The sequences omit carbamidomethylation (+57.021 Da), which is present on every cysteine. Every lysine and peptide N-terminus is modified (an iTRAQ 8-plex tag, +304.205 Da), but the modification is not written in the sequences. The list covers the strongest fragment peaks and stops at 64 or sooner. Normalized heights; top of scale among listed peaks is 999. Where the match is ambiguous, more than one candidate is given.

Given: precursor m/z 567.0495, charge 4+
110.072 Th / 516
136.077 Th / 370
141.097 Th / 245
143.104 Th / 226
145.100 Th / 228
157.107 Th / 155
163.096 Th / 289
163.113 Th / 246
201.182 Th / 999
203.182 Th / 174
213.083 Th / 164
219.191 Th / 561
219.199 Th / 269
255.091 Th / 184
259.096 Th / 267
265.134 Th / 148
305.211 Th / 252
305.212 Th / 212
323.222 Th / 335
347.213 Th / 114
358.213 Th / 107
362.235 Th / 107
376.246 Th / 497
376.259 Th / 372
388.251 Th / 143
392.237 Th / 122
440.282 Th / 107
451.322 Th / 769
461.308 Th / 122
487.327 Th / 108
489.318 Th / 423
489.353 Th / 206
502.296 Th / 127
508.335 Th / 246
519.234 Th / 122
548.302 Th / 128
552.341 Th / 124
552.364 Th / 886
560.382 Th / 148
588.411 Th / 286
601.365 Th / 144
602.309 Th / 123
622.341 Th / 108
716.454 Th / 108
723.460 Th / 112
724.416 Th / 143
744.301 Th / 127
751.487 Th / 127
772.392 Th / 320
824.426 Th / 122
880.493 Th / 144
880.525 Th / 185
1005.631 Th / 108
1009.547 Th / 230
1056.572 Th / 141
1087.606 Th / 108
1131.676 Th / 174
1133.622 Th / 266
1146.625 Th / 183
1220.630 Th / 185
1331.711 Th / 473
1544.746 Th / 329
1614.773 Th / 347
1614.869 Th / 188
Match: AIVYEEHGQPDAVTK (confidence 99%)
Modifications: only the fixed ones
Molecular formula: C87[13C]14H161N25[15N]2O31
Bond coverage: 10 of 14
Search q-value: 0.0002
Protein: Enoyl-[acyl-carrier-protein] reductase, mitochondrial (Ahy_A08g039246, A0A445BVQ2)
Position in protein: 52-66
Taxon: Arachis hypogaea
Neutral mass: 2264.169 Da
Stretches of unproven order: I2-V3, Y4-E5, P10-D11, A12-V13
Interpreted peaks: imm(H) 110.072, imm(Y) 136.077, whole tag 305.212, b1+ 376.246, y1+ 451.322, y2+ 552.364, b3+ 588.411, b8++ 602.309, b11++ 772.392, b5+ 880.493, b6+ 1009.547, b7+ 1146.625, b9+ 1331.711

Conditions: The biological source of the sample is Arachis hypogaea. For digestion, trypsin was used. The measurements were made on TripleTOF 5600.